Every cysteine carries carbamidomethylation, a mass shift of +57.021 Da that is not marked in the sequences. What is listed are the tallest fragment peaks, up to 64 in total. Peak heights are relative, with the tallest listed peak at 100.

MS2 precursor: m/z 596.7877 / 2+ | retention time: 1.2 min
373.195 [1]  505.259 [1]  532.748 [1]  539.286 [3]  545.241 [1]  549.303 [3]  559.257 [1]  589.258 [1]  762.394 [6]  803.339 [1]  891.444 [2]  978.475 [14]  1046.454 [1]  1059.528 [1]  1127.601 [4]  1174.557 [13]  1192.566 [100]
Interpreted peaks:
ion	m/z
y6-NH3²⁺	373.195
y4	505.259
y6	762.394
b7	803.339
y7	891.444
y8	978.475
b9	1046.454
y9-H2O	1059.528
parent	1192.566
Best match: DVSEKEDKDK (confidence 99%)
Mods: none; Elemental formula: C48H81N13O22; Calculated monoisotopic mass: 1191.5619 Da; Error: -0.9 ppm; Matched intensity: 82%; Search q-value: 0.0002; Organism: Mus musculus; Measured neutral mass: 1191.561 Da; Order not shown by the fragments: D1-V2, K5-E6, K8-D9

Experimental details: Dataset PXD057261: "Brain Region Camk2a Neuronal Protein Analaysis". The sample material stems from Mus musculus. Sample conditions: extract: BONCAT-labelled protein enrichment (DBCO beads). Digestion enzyme: trypsin. MS used: timsTOF Pro.